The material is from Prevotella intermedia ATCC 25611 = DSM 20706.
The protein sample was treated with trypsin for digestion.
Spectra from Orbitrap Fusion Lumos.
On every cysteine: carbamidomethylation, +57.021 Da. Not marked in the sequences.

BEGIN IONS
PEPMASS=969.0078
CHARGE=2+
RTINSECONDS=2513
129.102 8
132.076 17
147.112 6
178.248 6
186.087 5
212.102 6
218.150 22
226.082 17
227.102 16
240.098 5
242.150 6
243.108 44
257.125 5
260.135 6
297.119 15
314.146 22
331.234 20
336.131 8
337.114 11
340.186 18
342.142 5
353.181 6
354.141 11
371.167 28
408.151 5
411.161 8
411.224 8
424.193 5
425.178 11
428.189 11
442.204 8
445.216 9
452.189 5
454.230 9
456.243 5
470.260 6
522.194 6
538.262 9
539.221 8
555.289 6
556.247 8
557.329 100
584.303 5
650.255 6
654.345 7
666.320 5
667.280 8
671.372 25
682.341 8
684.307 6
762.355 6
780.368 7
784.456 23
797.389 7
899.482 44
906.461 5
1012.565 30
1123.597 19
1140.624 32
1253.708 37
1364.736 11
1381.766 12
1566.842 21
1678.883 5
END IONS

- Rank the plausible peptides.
  NQQGQQLQIDLNPEIAK
Confidence: almost certain

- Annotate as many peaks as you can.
  147.11 (y1); 218.15 (y2); 331.23 (y3); 557.33 (y5); 671.37 (y6); 784.46 (y7); 899.48 (y8); 1012.57 (y9); 1140.62 (y10); 1253.71 (y11); 1381.77 (y12); 1566.84 (y14); 243.11 (b2); 371.17 (b3); 428.19 (b4); 556.25 (b5); 684.31 (b6); 797.39 (b7); 129.10 (y1-H2O); 654.35 (y6-NH3); 1123.60 (y10-NH3); 1364.74 (y12-NH3); 226.08 (b2-NH3); 354.14 (b3-NH3); 411.16 (b4-NH3); 539.22 (b5-NH3); 667.28 (b6-NH3); 780.37 (b7-NH3); 186.09 (internal QG); 212.10 (internal NP); 227.10 (internal PE); 242.15 (internal QL); 257.13 (internal QQ); 314.15 (internal QQG); 340.19 (internal PEI); 411.22 (internal PEIA); 442.20 (internal QQGQ); 454.23 (internal LNPE); 456.24 (internal IDLN); 470.26 (internal LQID)